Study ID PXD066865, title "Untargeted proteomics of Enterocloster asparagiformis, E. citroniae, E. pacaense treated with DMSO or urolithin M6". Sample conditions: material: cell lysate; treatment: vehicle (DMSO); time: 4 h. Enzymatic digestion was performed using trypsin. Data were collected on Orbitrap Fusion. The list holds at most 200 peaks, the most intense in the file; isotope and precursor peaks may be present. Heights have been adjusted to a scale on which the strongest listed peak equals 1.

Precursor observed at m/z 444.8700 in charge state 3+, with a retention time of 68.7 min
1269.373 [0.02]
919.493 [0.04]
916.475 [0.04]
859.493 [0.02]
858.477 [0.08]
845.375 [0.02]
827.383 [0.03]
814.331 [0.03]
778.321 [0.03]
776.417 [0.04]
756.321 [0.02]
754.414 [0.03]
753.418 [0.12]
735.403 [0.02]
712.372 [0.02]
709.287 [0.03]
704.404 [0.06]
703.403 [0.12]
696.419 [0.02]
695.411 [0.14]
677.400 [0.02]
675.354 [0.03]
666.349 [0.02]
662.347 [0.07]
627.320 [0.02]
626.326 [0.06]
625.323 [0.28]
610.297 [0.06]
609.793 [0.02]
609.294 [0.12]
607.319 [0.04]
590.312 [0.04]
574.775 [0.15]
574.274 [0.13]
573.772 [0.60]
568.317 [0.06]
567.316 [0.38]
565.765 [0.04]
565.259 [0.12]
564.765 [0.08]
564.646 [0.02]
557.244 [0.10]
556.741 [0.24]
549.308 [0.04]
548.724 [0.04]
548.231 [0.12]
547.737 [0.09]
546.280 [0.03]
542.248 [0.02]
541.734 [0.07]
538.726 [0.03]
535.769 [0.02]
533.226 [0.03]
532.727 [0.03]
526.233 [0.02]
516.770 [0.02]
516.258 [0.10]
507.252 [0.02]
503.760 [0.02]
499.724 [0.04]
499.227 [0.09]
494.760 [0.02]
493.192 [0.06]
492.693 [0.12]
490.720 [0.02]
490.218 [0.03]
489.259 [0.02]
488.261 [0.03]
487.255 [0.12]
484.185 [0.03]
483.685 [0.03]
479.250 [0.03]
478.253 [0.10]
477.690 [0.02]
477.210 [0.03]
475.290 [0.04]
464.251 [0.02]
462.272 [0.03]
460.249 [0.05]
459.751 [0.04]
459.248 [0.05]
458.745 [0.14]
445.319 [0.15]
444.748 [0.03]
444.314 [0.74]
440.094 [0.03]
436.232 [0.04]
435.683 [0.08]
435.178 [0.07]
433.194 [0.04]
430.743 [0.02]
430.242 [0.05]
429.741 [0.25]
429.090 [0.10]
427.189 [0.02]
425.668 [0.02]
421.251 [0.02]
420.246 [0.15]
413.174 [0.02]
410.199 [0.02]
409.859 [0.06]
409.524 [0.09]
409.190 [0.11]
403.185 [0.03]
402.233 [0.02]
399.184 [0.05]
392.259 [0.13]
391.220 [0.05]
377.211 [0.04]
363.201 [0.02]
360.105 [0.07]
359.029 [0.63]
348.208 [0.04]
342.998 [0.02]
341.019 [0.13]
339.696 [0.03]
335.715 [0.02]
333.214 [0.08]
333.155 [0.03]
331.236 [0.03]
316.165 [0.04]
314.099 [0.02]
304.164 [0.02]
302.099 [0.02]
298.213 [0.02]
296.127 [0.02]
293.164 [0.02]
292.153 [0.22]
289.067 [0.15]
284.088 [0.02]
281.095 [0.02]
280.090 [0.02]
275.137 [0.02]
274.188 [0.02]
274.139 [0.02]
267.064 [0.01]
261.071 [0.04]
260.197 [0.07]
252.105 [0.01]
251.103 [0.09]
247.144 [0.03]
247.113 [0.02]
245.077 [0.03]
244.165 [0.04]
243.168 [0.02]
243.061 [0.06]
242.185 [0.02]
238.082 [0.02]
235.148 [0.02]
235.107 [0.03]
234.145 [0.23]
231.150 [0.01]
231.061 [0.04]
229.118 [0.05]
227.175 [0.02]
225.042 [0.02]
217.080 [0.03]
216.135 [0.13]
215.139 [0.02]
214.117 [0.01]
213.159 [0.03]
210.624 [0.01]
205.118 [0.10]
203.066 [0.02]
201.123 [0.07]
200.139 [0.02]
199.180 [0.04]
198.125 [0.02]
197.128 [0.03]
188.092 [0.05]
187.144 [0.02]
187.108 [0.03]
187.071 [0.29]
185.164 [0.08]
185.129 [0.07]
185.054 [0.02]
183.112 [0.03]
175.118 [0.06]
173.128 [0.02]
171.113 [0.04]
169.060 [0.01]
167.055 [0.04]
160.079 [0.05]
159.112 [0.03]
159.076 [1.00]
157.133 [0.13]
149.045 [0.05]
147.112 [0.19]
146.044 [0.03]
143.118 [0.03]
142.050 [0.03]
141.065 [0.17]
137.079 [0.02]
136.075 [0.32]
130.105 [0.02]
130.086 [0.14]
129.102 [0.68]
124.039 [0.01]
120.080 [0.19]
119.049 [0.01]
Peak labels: 147.112 y1 | 234.145 y2 | 333.214 y3 | 420.246 y4 | 210.624 y4^2 | 567.316 y5 | 753.418 y6 | 377.211 y6^2 | 916.475 y7 | 458.745 y7^2 | 516.258 y8^2 | 573.772 y9^2 | 609.294 y10^2 | 187.071 b2 | 302.099 b3 | 129.102 y1-18 | 130.086 y1-17 | 216.135 y2-18 | 402.233 y4-18 | 549.308 y5-18 | 735.403 y6-18 | 507.252 y8-18^2 | 564.765 y9-18^2 | 565.259 y9-17^2 | 169.060 b2-18 | 284.088 b3-18 | 159.076 a2 | 274.139 SVS internal | 120.080 imm. F | 136.075 imm. Y | 130.105 y1-18 isotope | 137.079 imm. Y isotope | 160.079 a2 isotope | 235.148 y2 isotope | 421.251 y4 isotope | 459.248 y7^2 isotope | 459.751 y7^2 2nd isotope | 565.765 y9-17^2 isotope | 568.317 y5 isotope | 574.274 y9^2 isotope | 574.775 y9^2 2nd isotope | 609.793 y10^2 isotope | 754.414 y6 isotope
Candidate sequences:
* DADDYK(cm)FSVSK, 55%
Measured neutral mass: 1331.588 Da